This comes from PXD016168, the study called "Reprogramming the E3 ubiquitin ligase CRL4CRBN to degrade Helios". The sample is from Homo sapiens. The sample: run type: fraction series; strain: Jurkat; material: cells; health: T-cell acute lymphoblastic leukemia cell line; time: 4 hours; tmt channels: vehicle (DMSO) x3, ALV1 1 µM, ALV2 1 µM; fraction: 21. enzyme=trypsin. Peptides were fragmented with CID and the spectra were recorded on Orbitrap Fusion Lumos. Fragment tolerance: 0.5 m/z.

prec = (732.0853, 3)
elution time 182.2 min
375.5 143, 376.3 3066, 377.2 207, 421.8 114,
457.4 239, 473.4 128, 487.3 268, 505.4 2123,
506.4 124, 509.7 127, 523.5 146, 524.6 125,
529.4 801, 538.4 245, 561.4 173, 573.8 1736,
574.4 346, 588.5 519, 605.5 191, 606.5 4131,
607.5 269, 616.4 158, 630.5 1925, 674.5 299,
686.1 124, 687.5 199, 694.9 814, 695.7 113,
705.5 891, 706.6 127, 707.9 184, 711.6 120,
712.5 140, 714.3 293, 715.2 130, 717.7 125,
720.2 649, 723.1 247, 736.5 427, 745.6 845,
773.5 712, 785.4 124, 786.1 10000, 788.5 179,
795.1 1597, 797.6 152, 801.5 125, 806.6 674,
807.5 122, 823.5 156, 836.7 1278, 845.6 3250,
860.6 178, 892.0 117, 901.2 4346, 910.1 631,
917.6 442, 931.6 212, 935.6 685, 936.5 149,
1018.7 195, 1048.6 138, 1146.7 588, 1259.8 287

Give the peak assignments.
- 376.3: y1+
- 505.4: y2+
- 606.5: y3+
- 705.5: y4+
- 806.6: y5+
- 935.6: y6+
- 674.5: b4+
- 773.5: b5+
- 931.6: b7+
- 1018.7: b8+
- 538.4: b9++
- 1146.7: b10+
- 573.8: b10++
- 1259.8: b11+
- 630.5: b11++
- 694.9: b12++
- 795.1: b14++
- 845.6: b15++
- 910.1: b16++
- 487.3: y2-H2O+
- 588.5: y3-H2O+
- 917.6: y6-H2O+
- 529.4: b9-H2O++
- 736.5: b13-H2O++
- 786.1: b14-H2O++
- 836.7: b15-H2O++
- 901.2: b16-H2O++
- 745.6: b13++ or a5+
- 377.2: y1+ iso1
- 506.4: y2+ iso1
- 607.5: y3+ iso1
- 706.6: y4+ iso1
- 807.5: y5+ iso1
- 936.5: y6+ iso1

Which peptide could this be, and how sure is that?
(tmt)-TMVIVSASGAIETVTEK(tmt)
ID confidence: confident

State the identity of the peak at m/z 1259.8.
m/z 1259.8: b11+, the first 11 residues (TMVIVSASGAI), charge 1+.

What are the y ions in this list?
y1, y2, y3, y4, y5 and y6.